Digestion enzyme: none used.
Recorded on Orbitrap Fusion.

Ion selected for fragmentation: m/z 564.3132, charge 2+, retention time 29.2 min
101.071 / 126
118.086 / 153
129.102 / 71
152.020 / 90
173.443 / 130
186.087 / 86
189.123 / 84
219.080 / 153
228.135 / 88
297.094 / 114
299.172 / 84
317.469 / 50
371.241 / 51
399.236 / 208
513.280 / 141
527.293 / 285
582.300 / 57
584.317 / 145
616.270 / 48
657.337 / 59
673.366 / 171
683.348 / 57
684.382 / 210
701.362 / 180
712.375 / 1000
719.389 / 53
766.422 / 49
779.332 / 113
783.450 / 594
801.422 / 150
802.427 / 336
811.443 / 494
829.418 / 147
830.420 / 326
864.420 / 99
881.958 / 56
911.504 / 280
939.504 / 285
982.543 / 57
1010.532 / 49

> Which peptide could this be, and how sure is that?
REIQGQVQAV, probability 99%

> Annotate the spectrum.
immonium Q (101.071), y1 (118.086), y2 (189.123), y3-H2O (299.172), a3 (371.241), b3 (399.236), b4 (527.293), b5 (584.317), a6 (684.382), b6 (712.375), a7 (783.450), b7 (811.443), a8 (911.504), b8 (939.504), a9 (982.543), b9 (1010.532)

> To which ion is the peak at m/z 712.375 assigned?
m/z 712.375 is due to b6, that is, the first 6 residues (REIQGQ), charge 1+.

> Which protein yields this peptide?
N-acetyltransferase ESCO1 (ESCO1, Q5FWF5), residues 139 to 148.

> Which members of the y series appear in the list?
y1 and y2.